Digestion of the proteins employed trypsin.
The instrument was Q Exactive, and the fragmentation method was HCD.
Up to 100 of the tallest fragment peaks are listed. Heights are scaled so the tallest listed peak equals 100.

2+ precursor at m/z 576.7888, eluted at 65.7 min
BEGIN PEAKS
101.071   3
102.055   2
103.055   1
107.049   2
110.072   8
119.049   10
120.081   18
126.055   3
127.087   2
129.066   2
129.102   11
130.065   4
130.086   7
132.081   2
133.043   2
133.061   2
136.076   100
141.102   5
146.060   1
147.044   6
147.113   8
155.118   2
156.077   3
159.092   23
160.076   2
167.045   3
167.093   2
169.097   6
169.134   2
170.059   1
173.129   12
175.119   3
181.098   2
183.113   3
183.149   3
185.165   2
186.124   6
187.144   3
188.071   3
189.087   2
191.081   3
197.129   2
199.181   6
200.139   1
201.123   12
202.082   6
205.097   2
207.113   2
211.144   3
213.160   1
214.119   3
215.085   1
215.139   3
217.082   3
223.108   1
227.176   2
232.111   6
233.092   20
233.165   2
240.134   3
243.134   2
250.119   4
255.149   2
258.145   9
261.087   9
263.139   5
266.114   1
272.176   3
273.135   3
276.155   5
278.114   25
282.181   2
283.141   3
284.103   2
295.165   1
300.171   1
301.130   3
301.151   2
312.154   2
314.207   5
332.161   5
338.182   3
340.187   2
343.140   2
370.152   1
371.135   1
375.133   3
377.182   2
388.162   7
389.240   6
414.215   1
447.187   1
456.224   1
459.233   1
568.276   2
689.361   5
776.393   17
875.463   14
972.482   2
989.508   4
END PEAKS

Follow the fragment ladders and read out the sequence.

Precursor record: m/z 576.7888 | charge 2+ | neutral mass 1151.563 Da.

Starting from water plus a proton (19.018), the y series reads from the C-terminus:
y1 147.113: +128.095 = K
y2 276.155: +129.042 = E
y3 389.240: +113.085 = L/I
y5 689.361: +300.121 = a gap that fits H + Y, or N + W (order open)
y6 776.393: +87.032 = S
y7 875.463: +99.070 = V
y8 989.508: +114.045 = N
Remaining mass between the last y ion and MH+: 163.06 = Y

Here is the b series, read from the N-terminus and starting from a proton (1.007):
b2 278.114: +277.107 = a gap that fits N + Y (order open)
b3 377.182: +99.068 = V

Partial sequence: YNVS[gap 300.121]LEK. L stands for leucine or isoleucine, which have the same mass.

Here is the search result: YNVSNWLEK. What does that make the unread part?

300.121 Da is NW, whose residues add up to 300.122.
Whole peptide: calculated 1151.561 Da, measured 1151.563.

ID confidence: firm, 99%
Ion assignments:
* 136.076 = Imm-Y
* 278.114 = b2
* 159.092 = Imm-W
* 776.393 = y6
* 875.463 = y7
* 129.102 = y1-H2O
* 258.145 = y2-H2O
* 261.087 = b2-NH3
* 147.113 = y1
* 388.162 = int(SNW)
* 130.086 = y1-NH3
* 389.240 = y3
* 186.124 = int(NV-CO)
* 202.082 = int(SN)
* 276.155 = y2
* 689.361 = y5
* 989.508 = y8
* 250.119 = a2
* 273.135 = int(NW-CO)
* 215.139 = int(LE-CO)
* 272.176 = int(WL-CO)
* 301.130 = int(NW)
* 214.119 = int(NV)
* 283.141 = int(NVS-H2O)
* 301.151 = int(NVS)
* 377.182 = b3
* 102.055 = Imm-E
* 972.482 = y8-NH3
* 243.134 = int(LE)
* 568.276 = parent-NH3²⁺
* 414.215 = int(NWL)
* 300.171 = int(WL)
* 370.152 = int(SNW-H2O)
* 447.187 = b4-NH3